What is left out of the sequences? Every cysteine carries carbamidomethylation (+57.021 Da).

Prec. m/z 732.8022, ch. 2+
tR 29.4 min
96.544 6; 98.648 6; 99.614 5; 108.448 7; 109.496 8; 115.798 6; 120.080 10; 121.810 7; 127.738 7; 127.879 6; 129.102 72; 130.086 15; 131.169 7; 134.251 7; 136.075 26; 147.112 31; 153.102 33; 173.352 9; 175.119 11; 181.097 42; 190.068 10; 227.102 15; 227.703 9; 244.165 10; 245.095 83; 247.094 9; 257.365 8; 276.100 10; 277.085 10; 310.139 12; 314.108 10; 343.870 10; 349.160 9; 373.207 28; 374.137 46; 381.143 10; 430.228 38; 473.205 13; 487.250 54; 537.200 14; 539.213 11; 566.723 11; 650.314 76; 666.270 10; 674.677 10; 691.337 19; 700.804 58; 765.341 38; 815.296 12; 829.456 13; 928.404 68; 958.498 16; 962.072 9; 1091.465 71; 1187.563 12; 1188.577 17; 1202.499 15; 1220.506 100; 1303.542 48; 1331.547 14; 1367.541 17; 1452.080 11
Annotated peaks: 147.112 -> y1 +K | 373.207 -> y3 +PE | 430.228 -> y4 +G | 487.250 -> y5 +G | 650.314 -> y6 +Y | 765.341 -> y7 +D | 928.404 -> y8 +Y | 1091.465 -> y9 +Y | 1220.506 -> y10 +E | 1367.541 -> y11 +M[Oxidation] | 245.095 -> b2 +PM[Oxidation] | 374.137 -> b3 +E | 537.200 -> b4 +Y | 815.296 -> b6 +YD | 129.102 -> y1-H2O | 130.086 -> y1-NH3 | 1202.499 -> y10-H2O | 1303.542 -> y11-CH4SO | 181.097 -> b2-CH4SO | 310.139 -> b3-CH4SO | 473.205 -> b4-CH4SO | 700.804 -> parent-CH4SO(2+) | 227.102 -> internal PE | 277.085 -> internal M[Oxidation]E | 136.075 -> immonium Y
Candidates:
- PM[Oxidation]EYYDYGGPEK - 98%
Formula: C66H89N13O23S; Calculated monoisotopic mass: 1463.5915 Da; Error: -1.1 ppm; Matched intensity: 72%; Bond coverage: 10 of 11; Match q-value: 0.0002; Stretches of unproven order: P10-E11

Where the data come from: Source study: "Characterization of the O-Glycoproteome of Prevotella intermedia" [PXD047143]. The sample was prepared from Prevotella intermedia ATCC 25611 = DSM 20706. Recorded for this sample: strain: ATCC 25611. Protein digestion was performed with trypsin. Spectra from Orbitrap Fusion Lumos.